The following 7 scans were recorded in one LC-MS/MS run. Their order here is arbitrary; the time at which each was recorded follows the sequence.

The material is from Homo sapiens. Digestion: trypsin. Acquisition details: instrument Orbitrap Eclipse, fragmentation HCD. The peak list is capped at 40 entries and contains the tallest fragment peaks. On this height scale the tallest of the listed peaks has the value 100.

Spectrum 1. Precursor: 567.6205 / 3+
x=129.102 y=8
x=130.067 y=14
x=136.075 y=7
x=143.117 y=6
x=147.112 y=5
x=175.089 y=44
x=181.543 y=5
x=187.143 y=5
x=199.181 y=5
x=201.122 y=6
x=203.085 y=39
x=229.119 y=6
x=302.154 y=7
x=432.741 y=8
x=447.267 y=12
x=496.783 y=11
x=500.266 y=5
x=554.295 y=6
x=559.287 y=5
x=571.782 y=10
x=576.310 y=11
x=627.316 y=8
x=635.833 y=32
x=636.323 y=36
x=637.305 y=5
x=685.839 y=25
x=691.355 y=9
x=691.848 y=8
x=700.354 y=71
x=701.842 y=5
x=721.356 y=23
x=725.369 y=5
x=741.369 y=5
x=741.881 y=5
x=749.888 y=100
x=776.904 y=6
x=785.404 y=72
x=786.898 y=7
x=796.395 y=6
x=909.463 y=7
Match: MAVEYDRFIESGRK [almost certain]
Assignments: 749.888 = y12²⁺ | 785.404 = y13²⁺ | 700.354 = y11²⁺ | 175.089 = a2 | 203.085 = b2 | 635.833 = y10²⁺ | 447.267 = y4 | 496.783 = y8²⁺ | 576.310 = y5 | 691.355 = y11-H2O²⁺ | 627.316 = y10-NH3²⁺ | 691.848 = y11-NH3²⁺ | 129.102 = y1-H2O | 136.075 = imm. Y | 302.154 = b3 | 554.295 = y9²⁺ | 229.119 = int VE | 201.122 = int VE-CO | 741.369 = y12-NH3²⁺ | 559.287 = y5-NH3 | 147.112 = y1
RT: 46.2 min

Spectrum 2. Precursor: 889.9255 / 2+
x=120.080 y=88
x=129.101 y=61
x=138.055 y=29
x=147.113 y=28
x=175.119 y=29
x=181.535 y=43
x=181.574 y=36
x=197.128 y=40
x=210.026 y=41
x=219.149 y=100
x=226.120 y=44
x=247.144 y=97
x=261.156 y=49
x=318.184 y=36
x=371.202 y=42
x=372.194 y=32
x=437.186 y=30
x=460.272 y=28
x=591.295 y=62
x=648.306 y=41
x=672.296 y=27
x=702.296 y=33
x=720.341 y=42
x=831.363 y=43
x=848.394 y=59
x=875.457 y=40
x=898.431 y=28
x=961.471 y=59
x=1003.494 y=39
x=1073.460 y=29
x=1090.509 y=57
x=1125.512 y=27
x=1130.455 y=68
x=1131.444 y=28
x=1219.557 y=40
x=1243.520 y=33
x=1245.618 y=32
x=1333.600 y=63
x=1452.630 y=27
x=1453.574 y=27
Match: VFAQNEEIQEMAQNK [almost certain]
Assignments: 219.149 = a2 | 247.144 = b2 | 120.080 = imm. F | 1333.600 = y11 | 591.295 = y5 | 129.101 = y1-H2O | 961.471 = y8 | 848.394 = y7 | 1090.509 = y9 | 261.156 = y2 | 831.363 = y7-NH3 | 720.341 = y6 | 371.202 = y3-H2O | 1219.557 = y10 | 318.184 = b3 | 372.194 = y3-NH3 | 147.113 = y1 | 672.296 = b6-NH3
RT: 49.3 min

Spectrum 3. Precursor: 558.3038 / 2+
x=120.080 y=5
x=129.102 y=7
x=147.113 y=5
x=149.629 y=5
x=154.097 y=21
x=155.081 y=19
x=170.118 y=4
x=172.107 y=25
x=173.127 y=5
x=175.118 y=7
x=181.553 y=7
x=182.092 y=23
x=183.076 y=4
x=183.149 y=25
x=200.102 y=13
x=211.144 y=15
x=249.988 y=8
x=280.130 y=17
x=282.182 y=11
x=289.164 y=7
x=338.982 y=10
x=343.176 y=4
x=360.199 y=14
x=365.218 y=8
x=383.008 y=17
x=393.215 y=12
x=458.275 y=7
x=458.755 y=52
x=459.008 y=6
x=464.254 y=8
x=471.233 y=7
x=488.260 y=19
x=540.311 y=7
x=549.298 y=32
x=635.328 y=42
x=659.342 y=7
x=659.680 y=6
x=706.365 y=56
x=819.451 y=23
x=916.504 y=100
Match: QAPLAFQAGGR [almost certain]
Assignments: 916.504 = y9 | 706.365 = y7 | 458.755 = y9²⁺ | 635.328 = y6 | 549.298 = precursor-H2O²⁺ | 183.149 = int PL-CO | 172.107 = a2 | 819.451 = y8 | 182.092 = b2-H2O | 488.260 = y5 | 280.130 = b3-NH3 | 211.144 = int PL | 360.199 = y4 | 200.102 = b2 | 393.215 = b4-NH3 | 282.182 = int APL | 464.254 = b5-NH3 | 175.118 = y1 | 289.164 = y3 | 471.233 = y5-NH3 | 120.080 = imm. F | 183.076 = b2-NH3 | 343.176 = y4-NH3
RT: 40.4 min

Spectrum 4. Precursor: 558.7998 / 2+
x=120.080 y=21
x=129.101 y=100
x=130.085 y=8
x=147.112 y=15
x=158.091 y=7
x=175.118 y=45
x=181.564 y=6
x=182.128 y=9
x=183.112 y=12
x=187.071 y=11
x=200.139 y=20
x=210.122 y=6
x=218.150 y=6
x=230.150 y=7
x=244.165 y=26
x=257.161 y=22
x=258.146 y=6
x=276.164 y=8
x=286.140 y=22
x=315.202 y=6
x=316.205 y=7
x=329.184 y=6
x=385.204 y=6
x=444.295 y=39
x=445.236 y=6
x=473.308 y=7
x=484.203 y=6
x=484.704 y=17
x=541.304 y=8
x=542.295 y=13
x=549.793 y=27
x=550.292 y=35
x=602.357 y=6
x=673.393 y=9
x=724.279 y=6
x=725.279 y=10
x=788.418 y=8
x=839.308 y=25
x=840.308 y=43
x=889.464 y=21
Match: QVTDAETKPK [almost certain]
Assignments: 129.101 = y1-H2O | 550.292 = precursor-NH3²⁺ | 549.793 = precursor-H2O²⁺ | 244.165 = y2 | 889.464 = y8 | 200.139 = a2 | 147.112 = y1 | 673.393 = y6 | 130.085 = y1-NH3 | 788.418 = y7 | 473.308 = y4 | 329.184 = b3 | 210.122 = b2-H2O | 602.357 = y5 | 445.236 = y8²⁺
RT: 16.0 min

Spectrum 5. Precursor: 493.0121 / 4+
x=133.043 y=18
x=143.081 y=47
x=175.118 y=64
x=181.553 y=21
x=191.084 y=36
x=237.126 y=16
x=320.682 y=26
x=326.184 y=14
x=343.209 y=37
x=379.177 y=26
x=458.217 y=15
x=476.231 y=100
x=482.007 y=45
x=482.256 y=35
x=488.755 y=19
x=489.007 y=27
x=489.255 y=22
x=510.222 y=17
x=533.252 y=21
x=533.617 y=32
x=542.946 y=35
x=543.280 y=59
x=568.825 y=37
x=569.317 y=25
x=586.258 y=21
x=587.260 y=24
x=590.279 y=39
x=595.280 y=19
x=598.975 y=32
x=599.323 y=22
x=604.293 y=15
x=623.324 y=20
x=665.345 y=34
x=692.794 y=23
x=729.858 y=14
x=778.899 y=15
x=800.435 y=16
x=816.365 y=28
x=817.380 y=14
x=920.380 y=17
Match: TRRPEMLLRPESC(cam)PAR [almost certain]
Assignments: 175.118 = y1 | 543.280 = y9²⁺ | 590.279 = y5 | 568.825 = b9-NH3²⁺ | 343.209 = y3 | 542.946 = b13³⁺ | 665.345 = y11²⁺ | 598.975 = b15³⁺ | 816.365 = y7 | 489.007 = precursor-NH3⁴⁺ M+1 | 320.682 = b5²⁺ | 489.255 = precursor-NH3⁴⁺ M+2 | 623.324 = y15³⁺ | 488.755 = precursor-NH3⁴⁺ | 133.043 = imm. C(cam) | 326.184 = y3-NH3 | 729.858 = y12²⁺
RT: 37.0 min

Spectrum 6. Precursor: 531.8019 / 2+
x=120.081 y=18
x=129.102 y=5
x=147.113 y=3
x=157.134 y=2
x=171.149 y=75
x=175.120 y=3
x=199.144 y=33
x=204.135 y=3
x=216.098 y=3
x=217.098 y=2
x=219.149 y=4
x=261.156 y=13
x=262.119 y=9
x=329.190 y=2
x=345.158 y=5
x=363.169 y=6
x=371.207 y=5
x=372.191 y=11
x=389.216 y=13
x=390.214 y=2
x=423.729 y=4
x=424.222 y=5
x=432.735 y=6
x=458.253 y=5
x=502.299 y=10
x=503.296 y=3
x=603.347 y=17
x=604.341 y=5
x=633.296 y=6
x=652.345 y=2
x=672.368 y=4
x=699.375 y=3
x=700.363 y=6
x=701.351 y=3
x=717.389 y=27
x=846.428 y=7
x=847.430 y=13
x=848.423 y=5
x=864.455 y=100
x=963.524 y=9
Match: VVFNTLQGGK [almost certain]
Assignments: 864.455 = y8 | 171.149 = a2 | 199.144 = b2 | 717.389 = y7 | 120.081 = imm. F | 603.347 = y6 | 261.156 = y3 | 847.430 = y8-NH3 | 389.216 = y4 | 372.191 = y4-NH3 | 502.299 = y5 | 262.119 = int FN | 963.524 = y9 | 432.735 = y8²⁺ | 363.169 = int FNT | 700.363 = y7-NH3 | 371.207 = y4-H2O | 345.158 = int FNT-H2O | 424.222 = y8-NH3²⁺ | 129.102 = y1-H2O | 423.729 = y8-H2O²⁺ | 147.113 = y1 | 204.135 = y2 | 699.375 = y7-H2O | 216.098 = int NT
RT: 40.8 min

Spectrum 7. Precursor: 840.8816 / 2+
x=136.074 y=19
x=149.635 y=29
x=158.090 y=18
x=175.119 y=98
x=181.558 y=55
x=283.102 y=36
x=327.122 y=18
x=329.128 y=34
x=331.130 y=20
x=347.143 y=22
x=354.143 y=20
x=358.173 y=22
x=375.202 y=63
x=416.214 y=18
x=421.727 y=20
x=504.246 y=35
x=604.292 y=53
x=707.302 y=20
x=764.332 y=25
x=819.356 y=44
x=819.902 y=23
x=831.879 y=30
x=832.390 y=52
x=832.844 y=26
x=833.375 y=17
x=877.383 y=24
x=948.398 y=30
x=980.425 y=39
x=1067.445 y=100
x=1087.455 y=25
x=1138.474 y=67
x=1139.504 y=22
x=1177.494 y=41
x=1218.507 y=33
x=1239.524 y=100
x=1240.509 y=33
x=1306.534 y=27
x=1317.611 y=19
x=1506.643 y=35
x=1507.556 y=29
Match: MSQVMREWEEAER [almost certain]
Assignments: 175.119 = y1 | 375.202 = y3 | 819.356 = y6 | 1177.494 = b9 | 1506.643 = b12 | 504.246 = y4 | 329.128 = b3-H2O | 1218.507 = y9-NH3 | 948.398 = y7 | 831.879 = precursor-H2O²⁺ | 1306.534 = b10 | 358.173 = y3-NH3 | 347.143 = b3 | 1317.611 = y10-NH3 | 158.090 = y1-NH3
RT: 50.3 min